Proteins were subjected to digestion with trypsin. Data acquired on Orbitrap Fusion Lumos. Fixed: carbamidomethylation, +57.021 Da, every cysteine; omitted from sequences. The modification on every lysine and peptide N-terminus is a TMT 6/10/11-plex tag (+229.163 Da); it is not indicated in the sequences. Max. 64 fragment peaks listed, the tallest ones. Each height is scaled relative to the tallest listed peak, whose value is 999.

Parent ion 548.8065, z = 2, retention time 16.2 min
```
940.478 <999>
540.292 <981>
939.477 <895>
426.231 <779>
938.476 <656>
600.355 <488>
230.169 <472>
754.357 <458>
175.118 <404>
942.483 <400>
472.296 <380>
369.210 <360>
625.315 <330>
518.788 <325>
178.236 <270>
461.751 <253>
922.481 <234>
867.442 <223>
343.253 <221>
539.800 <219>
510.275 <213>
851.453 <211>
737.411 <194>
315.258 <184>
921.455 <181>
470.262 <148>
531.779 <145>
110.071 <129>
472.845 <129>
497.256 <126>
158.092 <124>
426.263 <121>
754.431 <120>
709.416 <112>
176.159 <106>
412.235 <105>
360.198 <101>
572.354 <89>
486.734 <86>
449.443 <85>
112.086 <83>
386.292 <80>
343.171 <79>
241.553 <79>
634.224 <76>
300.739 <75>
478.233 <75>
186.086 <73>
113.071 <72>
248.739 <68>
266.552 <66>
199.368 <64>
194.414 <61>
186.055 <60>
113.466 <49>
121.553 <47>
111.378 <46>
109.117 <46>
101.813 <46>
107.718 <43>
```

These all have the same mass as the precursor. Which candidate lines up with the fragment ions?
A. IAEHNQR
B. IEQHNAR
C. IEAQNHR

Pick B, IEQHNAR.

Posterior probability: 99%
Ions assigned: {"175.118": "y1 +R", "360.198": "y3 +NA", "497.256": "y4 +H", "625.315": "y5 +Q", "754.357": "y6 +E", "343.253": "b1 +I", "472.296": "b2 +E", "600.355": "b3 +Q", "737.411": "b4 +H", "369.210": "b4++", "851.453": "b5 +N", "426.231": "b5++", "461.751": "b6++ +A", "158.092": "y1-NH3", "343.171": "y3-NH3", "315.258": "a1", "572.354": "a3", "709.416": "a4", "539.800": "precursor-H2O++", "540.292": "precursor-NH3++", "186.086": "int(NA)", "110.071": "imm H", "112.086": "imm R-NH3", "230.169": "tag ion"}